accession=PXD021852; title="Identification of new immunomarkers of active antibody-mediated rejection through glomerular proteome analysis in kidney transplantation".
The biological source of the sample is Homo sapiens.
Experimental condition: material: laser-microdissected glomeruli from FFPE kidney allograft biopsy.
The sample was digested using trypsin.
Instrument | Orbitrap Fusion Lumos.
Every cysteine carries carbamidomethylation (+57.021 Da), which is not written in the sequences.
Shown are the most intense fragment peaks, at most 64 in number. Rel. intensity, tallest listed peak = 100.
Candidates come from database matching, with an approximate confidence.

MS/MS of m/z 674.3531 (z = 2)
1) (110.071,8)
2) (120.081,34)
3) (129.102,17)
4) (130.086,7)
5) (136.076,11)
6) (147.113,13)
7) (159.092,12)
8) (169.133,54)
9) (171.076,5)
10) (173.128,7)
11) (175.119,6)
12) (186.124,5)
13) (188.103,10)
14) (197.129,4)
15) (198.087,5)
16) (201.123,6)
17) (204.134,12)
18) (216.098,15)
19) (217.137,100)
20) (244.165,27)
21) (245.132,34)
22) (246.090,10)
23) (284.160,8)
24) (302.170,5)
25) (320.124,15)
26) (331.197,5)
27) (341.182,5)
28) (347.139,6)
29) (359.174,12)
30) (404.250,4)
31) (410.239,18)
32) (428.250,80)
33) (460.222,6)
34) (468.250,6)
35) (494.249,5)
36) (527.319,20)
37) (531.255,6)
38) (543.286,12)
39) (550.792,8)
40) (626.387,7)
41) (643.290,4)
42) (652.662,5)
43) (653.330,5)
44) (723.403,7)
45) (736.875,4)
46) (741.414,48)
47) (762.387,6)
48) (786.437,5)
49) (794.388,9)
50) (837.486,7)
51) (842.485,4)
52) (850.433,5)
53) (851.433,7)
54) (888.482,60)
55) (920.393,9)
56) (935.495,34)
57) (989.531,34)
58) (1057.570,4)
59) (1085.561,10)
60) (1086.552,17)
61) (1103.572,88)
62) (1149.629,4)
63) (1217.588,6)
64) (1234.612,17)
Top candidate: IMNTFS[+27.9949]VVPSPK (prob. 0.90)
Cleavages seen: 11 of 11
Neutral mass: 1346.692 Da
Interpreted peaks: 217.14 (a2), 1103.57 (y10), 428.25 (y4), 888.48 (y8), 169.13 (int. VP-CO), 741.41 (y7), 245.13 (b2), 989.53 (y9), 120.08 (Imm-F), 244.17 (y2), 527.32 (y5), 410.24 (y4-H2O), 1086.55 (y10-NH3), 1234.61 (y11), 129.10 (y1-H2O), 216.10 (int. NT), 147.11 (y1), 359.17 (b3), 543.29 (y10-H2O++), 246.09 (int. MN), 1085.56 (y10-H2O), 188.10 (int. NT-CO), 284.16 (int. VPS), 626.39 (y6), 723.40 (y7-H2O), 130.09 (y1-NH3), 1217.59 (y11-NH3), 347.14 (int. MNT), 460.22 (b4), 331.20 (y3), 198.09 (int. NT-H2O), 197.13 (int. VP)